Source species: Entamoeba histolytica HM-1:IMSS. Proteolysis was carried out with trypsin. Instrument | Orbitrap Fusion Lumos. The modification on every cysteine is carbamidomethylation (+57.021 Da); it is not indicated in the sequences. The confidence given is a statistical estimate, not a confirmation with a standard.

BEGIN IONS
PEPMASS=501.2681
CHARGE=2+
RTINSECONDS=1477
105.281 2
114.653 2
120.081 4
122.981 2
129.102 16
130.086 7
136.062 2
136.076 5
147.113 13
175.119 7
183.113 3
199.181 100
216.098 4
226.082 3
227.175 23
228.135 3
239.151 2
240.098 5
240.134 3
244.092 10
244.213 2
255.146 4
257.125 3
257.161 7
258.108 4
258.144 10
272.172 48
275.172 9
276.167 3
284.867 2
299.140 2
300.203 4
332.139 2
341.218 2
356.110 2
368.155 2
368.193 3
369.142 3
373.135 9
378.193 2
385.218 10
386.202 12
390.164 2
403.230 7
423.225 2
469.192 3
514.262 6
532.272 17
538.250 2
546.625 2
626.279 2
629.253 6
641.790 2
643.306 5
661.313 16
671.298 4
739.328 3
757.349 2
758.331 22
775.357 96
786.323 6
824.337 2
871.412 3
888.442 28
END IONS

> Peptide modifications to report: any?
No modification to report.

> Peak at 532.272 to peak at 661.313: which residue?
gap=129.041; residue=glutamate (E); residue mass=129.043

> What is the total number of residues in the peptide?
Number of residues: 8.

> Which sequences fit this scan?
LLNEEQQK, 0.99

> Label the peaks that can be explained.
199.181: a2
775.357: y6
888.442: y7
227.175: b2
758.331: y6-NH3
532.272: y4
661.313: y5
129.102: y1-H2O
147.113: y1
386.202: y3-NH3
385.218: y3-H2O
244.092: internal NE
258.144: y2-NH3
275.172: y2
373.135: internal NEE
130.086: y1-NH3
257.161: y2-H2O
403.230: y3
514.262: y4-H2O
643.306: y5-H2O
240.098: internal EQ-H2O
258.108: internal EQ
216.098: internal NE-CO
871.412: y7-NH3
257.125: internal QQ
228.135: internal LN
226.082: internal NE-H2O
757.349: y6-H2O
341.218: b3

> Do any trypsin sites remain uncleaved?
Missed cleavages: none.

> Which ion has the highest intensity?
Peak m/z 199.181 -> a2: the first 2 residues (LL), charge 1+, minus CO.